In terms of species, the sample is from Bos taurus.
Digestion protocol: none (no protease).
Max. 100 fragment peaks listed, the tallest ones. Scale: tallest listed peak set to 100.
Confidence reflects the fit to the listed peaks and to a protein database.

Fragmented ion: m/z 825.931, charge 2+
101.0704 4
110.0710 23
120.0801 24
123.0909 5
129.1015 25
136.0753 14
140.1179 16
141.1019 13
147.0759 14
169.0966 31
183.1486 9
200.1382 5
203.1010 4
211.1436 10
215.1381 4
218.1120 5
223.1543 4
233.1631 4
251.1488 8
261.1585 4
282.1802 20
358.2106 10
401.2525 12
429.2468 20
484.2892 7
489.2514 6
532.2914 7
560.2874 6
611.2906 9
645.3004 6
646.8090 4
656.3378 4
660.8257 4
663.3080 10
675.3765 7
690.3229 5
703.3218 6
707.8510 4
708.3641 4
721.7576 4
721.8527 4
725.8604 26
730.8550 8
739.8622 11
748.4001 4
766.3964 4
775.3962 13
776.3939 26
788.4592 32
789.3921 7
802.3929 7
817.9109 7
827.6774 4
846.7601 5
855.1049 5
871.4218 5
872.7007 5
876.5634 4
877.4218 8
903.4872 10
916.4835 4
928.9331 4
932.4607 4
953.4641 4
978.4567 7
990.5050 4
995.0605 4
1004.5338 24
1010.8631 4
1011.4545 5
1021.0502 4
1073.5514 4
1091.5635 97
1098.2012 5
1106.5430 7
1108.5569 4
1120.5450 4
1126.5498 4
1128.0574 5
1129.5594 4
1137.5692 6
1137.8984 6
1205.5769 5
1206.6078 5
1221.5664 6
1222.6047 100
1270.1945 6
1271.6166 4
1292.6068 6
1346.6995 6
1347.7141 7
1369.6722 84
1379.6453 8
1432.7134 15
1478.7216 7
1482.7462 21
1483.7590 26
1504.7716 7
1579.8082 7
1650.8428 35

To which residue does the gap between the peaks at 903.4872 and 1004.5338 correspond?
The gap equals 101.0466 and corresponds to threonine (T), which has a residue mass of 101.0477.

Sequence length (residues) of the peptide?
The peptide is 15 residues long.

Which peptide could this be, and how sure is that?
APLFMSTDLRTISAQ (very high, 99%)

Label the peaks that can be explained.
1222.60 is y11; 1091.56 is y10; 1369.67 is y12; 1650.84 is precursor; 788.46 is y7; 169.10 is b2; 1483.76 is y13 13C; 1004.53 is y9; 120.08 is imm. F; 1482.75 is y13; 429.25 is b4; 282.18 is b3; 147.08 is y1; 141.10 is a2; 401.25 is a4; 211.14 is int PL; 358.21 is int PLF; 903.49 is y8; 183.15 is int PL-CO; 1347.71 is b12 13C; 1579.81 is y14; 675.38 is y6; 1504.77 is b14; 532.29 is a5; 560.29 is b5; 1346.70 is b12; 489.25 is int PLFM; 218.11 is y2; 1205.58 is y11-NH3; 101.07 is imm. Q; 215.14 is int TI; 233.16 is int LF-CO; 708.36 is b13-H2O^2; 1073.55 is y10-H2O; 261.16 is int LF